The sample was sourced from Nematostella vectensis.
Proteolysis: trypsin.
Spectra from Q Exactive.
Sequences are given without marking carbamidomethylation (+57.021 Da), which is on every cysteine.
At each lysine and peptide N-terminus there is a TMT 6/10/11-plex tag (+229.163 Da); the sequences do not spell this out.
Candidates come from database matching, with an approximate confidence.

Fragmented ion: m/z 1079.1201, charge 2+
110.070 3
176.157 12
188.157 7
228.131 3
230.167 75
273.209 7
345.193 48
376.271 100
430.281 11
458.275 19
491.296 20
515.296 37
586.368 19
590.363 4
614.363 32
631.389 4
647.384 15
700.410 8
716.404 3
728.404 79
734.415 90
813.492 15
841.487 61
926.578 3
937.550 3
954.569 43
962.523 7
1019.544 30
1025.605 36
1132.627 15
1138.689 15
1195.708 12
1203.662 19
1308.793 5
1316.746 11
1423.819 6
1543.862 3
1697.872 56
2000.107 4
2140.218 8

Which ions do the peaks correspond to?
[(376.271, "y(1)"), (734.415, "y(5)"), (728.404, "b(5)"), (230.167, "whole tag"), (841.487, "b(6)"), (345.193, "b(1)"), (954.569, "b(7)"), (515.296, "b(3)"), (1025.605, "b(8)"), (614.363, "b(4)"), (1019.544, "y(8)"), (491.296, "y(2)"), (458.275, "b(2)"), (586.368, "a(4)"), (1203.662, "y(10)"), (813.492, "a(6)"), (1138.689, "b(9)"), (1132.627, "y(9)"), (647.384, "y(4)"), (1195.708, "b(10)"), (430.281, "a(2)"), (1316.746, "y(11)"), (700.410, "a(5)"), (962.523, "y(7)"), (1423.819, "b(12)"), (1308.793, "b(11)"), (590.363, "y(3)"), (926.578, "a(7)"), (716.404, "y(5)-H2O"), (228.131, "NI internal"), (1543.862, "y(13)"), (937.550, "b(7)-NH3")]

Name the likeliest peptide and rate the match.
DLGVNIIALGIN[Deamidated]SGVDK
P(correct): 99%

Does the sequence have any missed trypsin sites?
Zero.